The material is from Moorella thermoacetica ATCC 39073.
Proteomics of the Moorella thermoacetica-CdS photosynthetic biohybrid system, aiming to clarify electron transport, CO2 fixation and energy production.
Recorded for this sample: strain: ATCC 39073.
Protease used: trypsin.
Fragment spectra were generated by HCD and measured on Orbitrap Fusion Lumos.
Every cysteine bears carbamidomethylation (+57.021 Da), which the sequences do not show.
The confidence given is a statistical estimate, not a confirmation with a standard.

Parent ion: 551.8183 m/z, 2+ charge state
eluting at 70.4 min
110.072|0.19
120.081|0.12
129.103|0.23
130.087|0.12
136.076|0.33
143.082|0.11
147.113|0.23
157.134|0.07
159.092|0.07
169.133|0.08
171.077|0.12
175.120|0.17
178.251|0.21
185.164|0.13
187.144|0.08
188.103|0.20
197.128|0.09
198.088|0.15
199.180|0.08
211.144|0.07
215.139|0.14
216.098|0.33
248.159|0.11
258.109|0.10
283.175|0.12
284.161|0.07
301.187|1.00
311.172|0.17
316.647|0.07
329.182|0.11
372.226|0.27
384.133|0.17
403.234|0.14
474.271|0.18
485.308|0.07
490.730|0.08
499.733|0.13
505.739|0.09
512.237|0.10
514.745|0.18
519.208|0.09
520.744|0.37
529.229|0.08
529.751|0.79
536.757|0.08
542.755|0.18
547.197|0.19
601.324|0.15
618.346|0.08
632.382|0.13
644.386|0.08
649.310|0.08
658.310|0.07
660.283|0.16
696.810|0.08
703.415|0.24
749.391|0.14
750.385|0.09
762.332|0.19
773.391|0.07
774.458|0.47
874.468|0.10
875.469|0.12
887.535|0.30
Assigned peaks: 120.081 is imm(F); 129.103 is y1-H2O; 130.087 is y1-NH3; 147.113 is y1; 188.103 is a2; 198.088 is b2-H2O; 216.098 is b2; 283.175 is y3-H2O; 284.161 is y3-NH3; 301.187 is y3; 311.172 is b3-H2O; 329.182 is b3; 372.226 is y4; 403.234 is LAAF internal; 485.308 is y5; 632.382 is y6; 703.415 is y7; 774.458 is y8; 887.535 is y9
Peptide candidates:
#1 NTLAAFLAPGK (prob. 99%)
Calculated monoisotopic mass: 1101.6182 Da; Error: +3.4 ppm; Matched intensity: 41%; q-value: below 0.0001
Another precursor seems to contribute: MDHYILEMQEITK/3 at m/z 550.93, with 248.159 is y2; 384.133 is b3; 547.197 is b4; 618.346 is y5; 660.283 is b5; 749.391 is y6